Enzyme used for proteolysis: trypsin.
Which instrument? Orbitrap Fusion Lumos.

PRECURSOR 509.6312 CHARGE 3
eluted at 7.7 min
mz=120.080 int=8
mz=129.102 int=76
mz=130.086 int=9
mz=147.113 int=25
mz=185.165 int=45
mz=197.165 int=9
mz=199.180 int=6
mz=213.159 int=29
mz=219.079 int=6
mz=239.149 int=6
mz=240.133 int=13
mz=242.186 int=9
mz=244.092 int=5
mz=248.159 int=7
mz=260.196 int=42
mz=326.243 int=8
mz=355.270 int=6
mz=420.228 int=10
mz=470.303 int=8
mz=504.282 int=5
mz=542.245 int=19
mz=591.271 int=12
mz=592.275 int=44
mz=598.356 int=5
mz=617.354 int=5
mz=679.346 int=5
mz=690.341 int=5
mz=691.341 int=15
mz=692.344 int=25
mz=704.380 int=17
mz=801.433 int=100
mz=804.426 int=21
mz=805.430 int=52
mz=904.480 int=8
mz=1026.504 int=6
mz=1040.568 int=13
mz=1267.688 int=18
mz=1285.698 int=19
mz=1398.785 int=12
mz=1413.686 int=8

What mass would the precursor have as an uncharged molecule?
With 1.00728 as the proton mass, (m/z − 1.00728) × 3 = 1525.872 Da.

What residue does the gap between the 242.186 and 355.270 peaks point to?
The spacing comes out at 113.084. That corresponds to leucine or isoleucine (L/I), residue mass 113.084.

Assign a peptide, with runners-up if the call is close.
KLLDQKPSLEDLK (near certain)

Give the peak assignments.
147.11	y1 +K
260.20	y2 +L
617.35	y5 +LED
704.38	y6 +S
801.43	y7 +P
1285.70	y11
1398.79	y12 +L
242.19	b2 +KL
355.27	b3 +L
598.36	b5 +DQ
1267.69	b11
129.10	y1-H2O
130.09	y1-NH3
1040.57	y9-NH3
542.25	PSLED internal

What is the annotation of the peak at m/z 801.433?
The peak at m/z 801.433 is assigned to y7, which represents the last 7 residues (PSLEDLK), charge 1+.

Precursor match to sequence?
Since the calculated m/z is 509.6311, the error works out to +0.1 ppm.

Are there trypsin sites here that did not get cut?
Number missed: 1, directly after K1.